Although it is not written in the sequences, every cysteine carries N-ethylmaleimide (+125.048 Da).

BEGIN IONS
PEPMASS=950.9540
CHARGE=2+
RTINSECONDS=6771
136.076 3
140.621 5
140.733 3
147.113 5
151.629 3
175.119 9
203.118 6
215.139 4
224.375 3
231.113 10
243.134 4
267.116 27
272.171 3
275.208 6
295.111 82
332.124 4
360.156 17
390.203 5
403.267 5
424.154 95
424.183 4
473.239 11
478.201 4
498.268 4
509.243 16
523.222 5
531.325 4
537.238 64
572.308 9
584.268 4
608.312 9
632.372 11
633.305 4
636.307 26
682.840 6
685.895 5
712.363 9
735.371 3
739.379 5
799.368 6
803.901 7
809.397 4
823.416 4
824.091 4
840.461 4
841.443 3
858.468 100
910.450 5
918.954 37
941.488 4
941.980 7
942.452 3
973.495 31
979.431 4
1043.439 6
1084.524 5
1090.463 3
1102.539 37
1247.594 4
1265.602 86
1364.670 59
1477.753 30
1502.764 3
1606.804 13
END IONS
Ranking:
1. M(ox)FEIVYEDPETQQKK (almost certain, 99%)
Mods: oxidation on M1
Calculated monoisotopic mass: 1899.8924 Da
Explained intensity: 90%
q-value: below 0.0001
Measured neutral mass: 1899.893 Da
Order not fixed by the main ion series: M1-F2, P9-E10
Fragment matches: 858.468 [y(7)], 424.154 [b(3)], 1265.602 [y(10)], 295.111 [b(2)], 537.238 [b(4)], 1364.670 [y(11)], 918.954 [prec-CH4SO²⁺], 1102.539 [y(9)], 973.495 [y(8)], 1477.753 [y(12)], 267.116 [a(2)], 636.307 [b(5)], 360.156 [b(3)-CH4SO], 509.243 [a(4)], 1606.804 [y(13)], 473.239 [b(4)-CH4SO], 632.372 [y(5)], 231.113 [b(2)-CH4SO], 712.363 [int. PETQQK], 572.308 [b(5)-CH4SO], 608.312 [a(5)], 803.901 [y(13)²⁺], 799.368 [b(6)], 682.840 [y(11)²⁺], 1043.439 [b(8)], 275.208 [y(2)], 739.379 [y(12)²⁺], 390.203 [int. FEI], 403.267 [y(3)], 1084.524 [y(9)-H2O], 147.113 [y(1)], 633.305 [y(10)²⁺], 243.134 [int. EI], 531.325 [y(4)], 1247.594 [y(10)-H2O], 584.268 [int. PETQQ], 215.139 [int. EI-CO], 840.461 [y(7)-H2O], 735.371 [b(6)-CH4SO], 841.443 [y(7)-NH3], 136.076 [Y immonium]

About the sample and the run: The sample was sourced from Drosophila melanogaster. Proteolysis: trypsin. Instrument = Q Exactive Plus; fragmentation = HCD.